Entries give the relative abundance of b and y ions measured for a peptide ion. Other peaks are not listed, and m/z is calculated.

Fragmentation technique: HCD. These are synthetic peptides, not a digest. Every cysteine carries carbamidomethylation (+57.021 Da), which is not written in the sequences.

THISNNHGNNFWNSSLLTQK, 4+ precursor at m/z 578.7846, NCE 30
147.113	10	y1+
239.114	49	b2+
275.171	10	y2+
301.697	1	y5++
352.198	23	b3+
376.219	30	y3+
402.691	1	b7++
488.223	12	b9++
489.303	37	y4+
541.906	2	b14+++
545.245	100	b10++
602.387	27	y5+
618.779	91	b11++
667.316	2	b6+
689.419	30	y6+
711.819	13	b12++
768.840	12	b13++
776.451	35	y7+
855.872	2	b15++
890.494	31	y8+
1076.573	1	y9+
1089.482	2	b10+
1236.550	2	b11+

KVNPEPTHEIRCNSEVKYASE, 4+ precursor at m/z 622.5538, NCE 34
148.060	100	y1+
228.171	16	b2+
235.092	62	y2+
306.130	3	y3+
342.214	19	b3+
439.266	8	b4+
452.238	8	b8++
469.193	8	y4+
516.759	5	b9++
568.309	27	b5+
574.602	19	y14+++
597.288	16	y5+
597.953	14	b15+++
630.976	8	b16+++
640.635	27	y16+++
696.356	8	y6+
716.000	27	y18+++
728.348	19	y12++
731.367	5	b12++
751.708	3	b19+++
754.015	19	y19+++
766.409	14	b7+
787.038	5	y20+++
792.870	19	y13++
825.399	5	y7+
861.399	14	y14++
896.426	14	b15++
911.923	8	y15++
912.431	8	y8+
945.960	11	b16++
960.449	27	y16++
1073.497	5	y18++

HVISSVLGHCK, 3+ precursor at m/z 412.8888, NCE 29
147.113	19	y1+
222.605	8	y3++
237.135	54	b2+
251.116	10	y4++
307.143	57	y2+
307.658	27	y5++
350.219	22	b3+
437.251	12	b4+
444.202	26	y3+
500.766	3	y9++
501.224	100	y4+
524.283	48	b5+
614.308	69	y5+
623.351	27	b6+
713.376	8	y6+
800.408	4	y7+
887.440	9	y8+

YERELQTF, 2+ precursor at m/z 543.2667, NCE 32
166.086	60	y1+
267.134	39	y2+
293.113	7	b2+
346.174	10	b5++
410.203	7	b6++
449.214	8	b3+
460.727	4	b7++
578.257	19	b4+
691.341	45	b5+
793.420	8	y6+
819.400	100	b6+
920.447	15	b7+

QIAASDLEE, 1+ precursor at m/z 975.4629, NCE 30
242.150	66	b2+
277.103	18	y2+
313.187	100	b3+
384.224	40	b4+
471.256	12	b5+
586.283	60	b6+
699.367	28	b7+

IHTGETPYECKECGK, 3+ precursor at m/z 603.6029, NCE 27
147.113	3	y1+
204.134	3	y2+
251.150	50	b2+
311.155	1	y5++
352.198	7	b3+
364.165	5	y3+
368.685	2	b7++
391.170	8	y6++
455.691	2	y7++
493.208	4	y4+
538.262	3	b5+
585.750	25	y9++
621.302	12	y5+
636.273	13	y10++
639.310	8	b6+
700.795	2	y11++
729.305	24	y12++
779.829	100	y13++
781.333	11	y6+
831.848	1	b14++
848.359	4	y14++
899.426	2	b8+
910.376	9	y7+
1028.468	1	b9+
1073.439	4	y8+
1170.492	14	y9+
1271.539	1	y10+

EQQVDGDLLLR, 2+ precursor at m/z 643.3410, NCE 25
175.119	11	y1+
258.108	18	b2+
288.203	13	y2+
386.167	11	b3+
401.287	11	y3+
485.235	4	b4+
514.371	11	y4+
514.790	10	y9++
578.820	2	y10++
629.398	4	y5+
686.420	37	y6+
801.446	100	y7+
900.515	46	y8+
1028.573	34	y9+